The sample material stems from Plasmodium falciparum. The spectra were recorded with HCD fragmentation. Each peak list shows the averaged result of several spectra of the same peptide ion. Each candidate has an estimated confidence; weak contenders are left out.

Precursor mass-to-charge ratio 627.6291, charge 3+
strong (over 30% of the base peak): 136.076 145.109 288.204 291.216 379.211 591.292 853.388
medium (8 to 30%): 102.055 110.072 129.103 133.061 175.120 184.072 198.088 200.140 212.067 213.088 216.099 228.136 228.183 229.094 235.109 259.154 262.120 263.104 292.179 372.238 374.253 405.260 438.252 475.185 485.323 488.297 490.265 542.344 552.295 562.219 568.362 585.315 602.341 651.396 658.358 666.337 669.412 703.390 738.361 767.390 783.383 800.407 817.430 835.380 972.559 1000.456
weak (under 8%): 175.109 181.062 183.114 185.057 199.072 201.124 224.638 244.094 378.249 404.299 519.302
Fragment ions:
591.292,b4+
853.388,b6+
291.216,y1+
145.109,whole tag
379.211,b2+
374.253,y2-CH4SO+
552.295,y3+
488.297,y3-CH4SO+
602.341,y4-CH4SO+
292.179,b1+
666.337,y4+
703.390,y5-CH4SO+
738.361,b5+
438.252,y2+
767.390,y5+
475.185,int PDFD
1000.456,b7+
817.430,y6-CH4SO+
835.380,b6-H2O+
Assignment: [iTRAQ4plex]-FSPDFDFNTNNM[Oxidation]K[iTRAQ4plex]
Probability correct: 99%
Modified residues: an iTRAQ 4-plex tag on the N-terminus, oxidation on M12 and an iTRAQ 4-plex tag on K13; Bond coverage: 11 of 12